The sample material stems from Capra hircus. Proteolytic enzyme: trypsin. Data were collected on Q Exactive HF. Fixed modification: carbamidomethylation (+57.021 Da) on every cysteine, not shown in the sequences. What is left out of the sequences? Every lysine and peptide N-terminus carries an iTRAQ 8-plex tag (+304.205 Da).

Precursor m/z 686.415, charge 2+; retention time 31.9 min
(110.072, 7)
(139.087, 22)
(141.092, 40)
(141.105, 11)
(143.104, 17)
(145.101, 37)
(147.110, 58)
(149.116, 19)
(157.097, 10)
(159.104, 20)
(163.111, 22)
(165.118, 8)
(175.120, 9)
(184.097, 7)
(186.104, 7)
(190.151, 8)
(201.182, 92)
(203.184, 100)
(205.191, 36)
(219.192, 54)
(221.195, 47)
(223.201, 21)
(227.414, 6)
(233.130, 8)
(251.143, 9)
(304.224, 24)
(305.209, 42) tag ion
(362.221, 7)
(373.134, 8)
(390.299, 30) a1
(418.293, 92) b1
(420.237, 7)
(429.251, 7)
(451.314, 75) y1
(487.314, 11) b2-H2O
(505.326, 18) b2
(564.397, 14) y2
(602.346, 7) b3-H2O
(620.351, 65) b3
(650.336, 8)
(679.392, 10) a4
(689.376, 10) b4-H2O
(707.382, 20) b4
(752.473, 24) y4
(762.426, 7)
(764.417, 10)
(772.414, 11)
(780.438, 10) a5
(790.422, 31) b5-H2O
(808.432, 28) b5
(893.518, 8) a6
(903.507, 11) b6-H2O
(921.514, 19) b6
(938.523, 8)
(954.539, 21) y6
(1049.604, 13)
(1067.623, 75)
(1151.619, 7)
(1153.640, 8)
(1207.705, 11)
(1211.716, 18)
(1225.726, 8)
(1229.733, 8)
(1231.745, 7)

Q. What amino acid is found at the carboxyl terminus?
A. Lysine, written K.

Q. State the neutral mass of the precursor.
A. In daltons, 1370.815, from (m/z − 1.00728) × 2.

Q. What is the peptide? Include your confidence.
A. LSDSTLK (good, 95%)

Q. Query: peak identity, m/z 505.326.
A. The peak at m/z 505.326 is assigned to b2, which represents the first 2 residues (LS), charge 1+.

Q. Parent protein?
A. U5 small nuclear ribonucleoprotein 200 kDa helicase (SNRNP200, A0A452FFG2), residues 1614 to 1620; number of other genes with the same peptide: 2.

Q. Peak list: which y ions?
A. y1, y2, y4 and y6.

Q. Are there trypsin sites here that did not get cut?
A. Zero.